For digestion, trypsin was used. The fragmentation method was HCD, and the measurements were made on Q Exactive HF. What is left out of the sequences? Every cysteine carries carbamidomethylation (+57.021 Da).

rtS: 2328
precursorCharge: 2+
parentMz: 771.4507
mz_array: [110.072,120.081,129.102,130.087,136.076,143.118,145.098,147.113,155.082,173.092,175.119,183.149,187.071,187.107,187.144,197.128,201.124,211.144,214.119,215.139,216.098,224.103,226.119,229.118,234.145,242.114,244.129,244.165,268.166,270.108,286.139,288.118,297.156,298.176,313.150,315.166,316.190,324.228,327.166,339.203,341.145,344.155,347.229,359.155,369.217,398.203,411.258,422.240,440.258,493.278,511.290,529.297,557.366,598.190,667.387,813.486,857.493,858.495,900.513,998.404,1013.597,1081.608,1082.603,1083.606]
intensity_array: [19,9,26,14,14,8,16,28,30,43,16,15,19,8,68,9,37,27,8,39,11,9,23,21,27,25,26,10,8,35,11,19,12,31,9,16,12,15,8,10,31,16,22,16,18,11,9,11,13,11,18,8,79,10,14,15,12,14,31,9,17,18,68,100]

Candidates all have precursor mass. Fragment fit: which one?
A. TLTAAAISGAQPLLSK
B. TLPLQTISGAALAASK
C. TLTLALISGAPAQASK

The peptide is TLTAAAISGAQPLLSK (A).

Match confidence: confident, 99%
Identified fragments: 129.102 -> y1-H2O; 130.087 -> y1-NH3; 147.113 -> y1; 187.144 -> a2; 197.128 -> b2-H2O; 214.119 -> internal AAA; 215.139 -> b2; 216.098 -> internal SGA; 226.119 -> internal TAA-H2O; 234.145 -> y2; 244.129 -> internal TAA; 297.156 -> internal AQP; 298.176 -> b3-H2O; 315.166 -> internal TAAA; 316.190 -> b3; 324.228 -> internal PLL; 339.203 -> internal QPL; 344.155 -> internal SGAQ; 347.229 -> y3; 369.217 -> b4-H2O; 411.258 -> internal PLLS; 511.290 -> b6-H2O; 529.297 -> b6; 557.366 -> y5; 813.486 -> y8; 900.513 -> y9; 1013.597 -> y10